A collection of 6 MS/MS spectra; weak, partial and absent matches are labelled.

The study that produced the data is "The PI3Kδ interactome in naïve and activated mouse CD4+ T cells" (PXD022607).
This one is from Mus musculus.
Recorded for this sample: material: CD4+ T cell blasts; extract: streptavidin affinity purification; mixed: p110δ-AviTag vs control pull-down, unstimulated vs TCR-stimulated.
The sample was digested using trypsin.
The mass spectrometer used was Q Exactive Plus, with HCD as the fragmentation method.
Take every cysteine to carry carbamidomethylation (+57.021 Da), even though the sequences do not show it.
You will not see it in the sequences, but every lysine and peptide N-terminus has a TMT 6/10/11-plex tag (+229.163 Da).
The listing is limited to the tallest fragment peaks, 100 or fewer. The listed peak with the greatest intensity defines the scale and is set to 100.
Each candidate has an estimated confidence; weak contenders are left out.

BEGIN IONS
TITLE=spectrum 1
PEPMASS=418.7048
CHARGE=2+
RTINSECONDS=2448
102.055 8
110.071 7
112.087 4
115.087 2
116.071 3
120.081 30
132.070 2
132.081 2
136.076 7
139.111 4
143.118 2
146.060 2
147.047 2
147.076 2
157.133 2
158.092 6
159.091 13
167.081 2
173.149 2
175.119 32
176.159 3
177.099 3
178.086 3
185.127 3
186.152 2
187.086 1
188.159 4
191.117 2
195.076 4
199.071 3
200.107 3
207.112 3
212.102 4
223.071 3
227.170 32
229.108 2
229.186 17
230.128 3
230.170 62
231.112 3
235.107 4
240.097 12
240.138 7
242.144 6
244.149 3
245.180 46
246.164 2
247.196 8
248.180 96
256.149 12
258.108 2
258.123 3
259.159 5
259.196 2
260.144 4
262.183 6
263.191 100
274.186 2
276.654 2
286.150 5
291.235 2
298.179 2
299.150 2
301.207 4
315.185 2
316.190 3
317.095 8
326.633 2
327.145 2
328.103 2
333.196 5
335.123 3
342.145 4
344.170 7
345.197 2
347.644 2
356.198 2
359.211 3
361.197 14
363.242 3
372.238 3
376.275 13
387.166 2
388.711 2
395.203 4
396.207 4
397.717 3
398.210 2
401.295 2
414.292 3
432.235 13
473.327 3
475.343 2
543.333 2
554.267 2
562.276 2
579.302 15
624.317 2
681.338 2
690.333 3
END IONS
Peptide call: unidentified

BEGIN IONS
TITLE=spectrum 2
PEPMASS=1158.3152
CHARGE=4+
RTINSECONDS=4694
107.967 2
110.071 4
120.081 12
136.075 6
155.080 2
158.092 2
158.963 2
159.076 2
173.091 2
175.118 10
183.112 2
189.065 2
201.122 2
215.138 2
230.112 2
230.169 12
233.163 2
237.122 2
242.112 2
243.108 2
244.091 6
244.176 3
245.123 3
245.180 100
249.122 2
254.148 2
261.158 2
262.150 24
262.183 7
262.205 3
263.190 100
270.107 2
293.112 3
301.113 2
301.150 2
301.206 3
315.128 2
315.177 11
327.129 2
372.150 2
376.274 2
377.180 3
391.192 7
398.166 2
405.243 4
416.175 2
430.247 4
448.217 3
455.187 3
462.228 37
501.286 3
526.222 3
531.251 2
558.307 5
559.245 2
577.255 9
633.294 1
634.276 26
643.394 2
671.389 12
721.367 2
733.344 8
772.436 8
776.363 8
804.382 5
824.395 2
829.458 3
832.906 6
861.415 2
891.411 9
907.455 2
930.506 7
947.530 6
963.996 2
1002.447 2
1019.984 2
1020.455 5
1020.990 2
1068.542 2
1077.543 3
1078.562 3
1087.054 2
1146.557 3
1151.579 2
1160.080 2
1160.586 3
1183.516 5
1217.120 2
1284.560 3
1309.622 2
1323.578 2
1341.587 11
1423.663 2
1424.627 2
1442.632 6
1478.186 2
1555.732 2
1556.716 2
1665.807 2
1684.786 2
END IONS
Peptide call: unknown

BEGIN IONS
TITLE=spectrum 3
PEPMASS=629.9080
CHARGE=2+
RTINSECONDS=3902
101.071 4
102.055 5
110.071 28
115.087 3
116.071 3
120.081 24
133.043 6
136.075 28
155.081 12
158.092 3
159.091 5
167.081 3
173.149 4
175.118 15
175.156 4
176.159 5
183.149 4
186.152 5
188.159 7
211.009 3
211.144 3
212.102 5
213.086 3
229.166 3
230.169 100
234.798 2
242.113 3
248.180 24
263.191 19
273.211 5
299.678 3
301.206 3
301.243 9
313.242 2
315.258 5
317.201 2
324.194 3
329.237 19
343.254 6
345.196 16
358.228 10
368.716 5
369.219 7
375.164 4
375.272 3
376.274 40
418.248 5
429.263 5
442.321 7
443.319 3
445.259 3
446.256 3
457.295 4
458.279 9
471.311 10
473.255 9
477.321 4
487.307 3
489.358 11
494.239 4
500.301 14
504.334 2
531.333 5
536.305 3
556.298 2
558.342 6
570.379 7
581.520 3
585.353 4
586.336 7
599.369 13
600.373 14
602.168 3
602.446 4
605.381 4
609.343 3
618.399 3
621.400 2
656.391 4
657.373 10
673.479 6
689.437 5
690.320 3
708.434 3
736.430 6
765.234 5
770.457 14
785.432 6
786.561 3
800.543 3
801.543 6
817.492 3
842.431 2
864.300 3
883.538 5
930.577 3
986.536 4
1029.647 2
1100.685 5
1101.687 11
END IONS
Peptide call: DQLALLK
Confidence in the match: 0.45
Other contenders: VQEAILK (0.25); VLQAELK (0.10)
The evidence is split between these peptides.
Matched peaks for the leading candidate: 376.274 y1 | 489.358 y2 | 602.446 y3 | 673.479 y4 | 786.561 y5 | 345.196 b1 | 473.255 b2 | 586.336 b3 | 657.373 b4 | 770.457 b5 | 883.538 b6 | 317.201 a1 | 445.259 a2 | 558.342 a3 | 621.400 p-NH3++ | 101.071 imm Q | 230.169 tag ion

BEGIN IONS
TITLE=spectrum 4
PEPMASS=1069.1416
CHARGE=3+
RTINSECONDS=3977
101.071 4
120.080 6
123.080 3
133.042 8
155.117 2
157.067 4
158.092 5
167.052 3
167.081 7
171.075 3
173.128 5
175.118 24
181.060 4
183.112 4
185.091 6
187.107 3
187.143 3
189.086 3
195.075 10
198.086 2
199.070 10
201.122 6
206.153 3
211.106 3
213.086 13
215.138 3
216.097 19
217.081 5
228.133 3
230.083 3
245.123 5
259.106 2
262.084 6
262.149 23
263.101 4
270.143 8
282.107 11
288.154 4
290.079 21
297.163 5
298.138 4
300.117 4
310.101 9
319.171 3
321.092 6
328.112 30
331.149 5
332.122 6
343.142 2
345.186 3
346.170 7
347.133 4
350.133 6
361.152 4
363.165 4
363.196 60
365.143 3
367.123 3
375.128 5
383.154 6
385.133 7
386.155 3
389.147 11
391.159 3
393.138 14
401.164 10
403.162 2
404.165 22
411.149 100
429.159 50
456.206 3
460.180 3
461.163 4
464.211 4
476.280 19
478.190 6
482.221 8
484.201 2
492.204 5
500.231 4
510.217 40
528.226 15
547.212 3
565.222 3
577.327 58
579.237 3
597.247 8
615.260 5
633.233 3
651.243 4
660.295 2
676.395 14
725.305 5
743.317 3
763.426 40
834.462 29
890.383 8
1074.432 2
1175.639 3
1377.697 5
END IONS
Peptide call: no confident match

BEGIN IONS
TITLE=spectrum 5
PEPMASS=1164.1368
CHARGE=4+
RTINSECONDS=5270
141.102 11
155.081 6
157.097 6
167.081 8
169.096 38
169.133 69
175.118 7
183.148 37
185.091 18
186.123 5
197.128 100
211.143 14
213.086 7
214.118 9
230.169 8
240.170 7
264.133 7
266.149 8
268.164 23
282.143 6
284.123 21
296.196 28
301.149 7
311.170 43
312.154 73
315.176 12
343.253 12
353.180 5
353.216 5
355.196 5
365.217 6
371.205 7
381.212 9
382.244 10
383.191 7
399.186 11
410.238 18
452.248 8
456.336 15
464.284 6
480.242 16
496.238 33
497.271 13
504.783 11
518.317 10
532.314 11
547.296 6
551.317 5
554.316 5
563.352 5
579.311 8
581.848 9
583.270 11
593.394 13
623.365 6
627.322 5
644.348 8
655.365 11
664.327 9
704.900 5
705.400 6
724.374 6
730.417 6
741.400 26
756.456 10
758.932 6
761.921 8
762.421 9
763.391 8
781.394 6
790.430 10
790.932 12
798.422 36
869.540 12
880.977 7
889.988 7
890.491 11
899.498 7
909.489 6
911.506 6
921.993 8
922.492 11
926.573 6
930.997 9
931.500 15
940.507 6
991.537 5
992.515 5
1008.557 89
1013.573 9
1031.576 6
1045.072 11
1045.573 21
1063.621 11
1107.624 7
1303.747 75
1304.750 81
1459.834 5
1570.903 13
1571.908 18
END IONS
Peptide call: unassigned

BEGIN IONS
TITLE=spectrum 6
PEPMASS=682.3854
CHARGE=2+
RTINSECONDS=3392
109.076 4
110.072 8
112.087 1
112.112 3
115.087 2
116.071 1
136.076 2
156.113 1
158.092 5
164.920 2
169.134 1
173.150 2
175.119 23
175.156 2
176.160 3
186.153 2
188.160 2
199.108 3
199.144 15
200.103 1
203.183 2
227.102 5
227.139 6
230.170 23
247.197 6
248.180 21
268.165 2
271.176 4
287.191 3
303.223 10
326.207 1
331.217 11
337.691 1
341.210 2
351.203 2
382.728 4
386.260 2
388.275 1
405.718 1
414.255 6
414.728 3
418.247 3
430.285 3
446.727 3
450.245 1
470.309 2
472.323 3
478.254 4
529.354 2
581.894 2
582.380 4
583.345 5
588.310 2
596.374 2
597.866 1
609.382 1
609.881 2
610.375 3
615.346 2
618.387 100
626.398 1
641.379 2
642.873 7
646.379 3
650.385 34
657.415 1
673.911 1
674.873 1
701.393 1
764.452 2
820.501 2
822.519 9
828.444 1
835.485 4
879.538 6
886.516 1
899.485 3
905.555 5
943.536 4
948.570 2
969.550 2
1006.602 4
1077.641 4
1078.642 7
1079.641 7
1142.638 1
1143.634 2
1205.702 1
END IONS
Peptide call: TM(ox)PVAM(ox)ALLR
Confidence in the match: 0.30
Other contenders: none found
Matched peaks: 175.119 y1 | 472.323 y4 | 886.516 y8 | 331.217 b1 | 478.254 b2 | 158.092 y1-NH3 | 271.176 y2-NH3 | 626.398 y6-CH4SO | 822.519 y8-CH4SO | 969.550 y9-CH4SO | 414.255 b2-CH4SO | 610.375 b4-CH4SO | 828.444 b6-CH4SO | 899.485 b7-CH4SO | 303.223 a1 | 650.385 p-CH4SO++ | 112.087 imm R-NH3 | 230.170 tag ion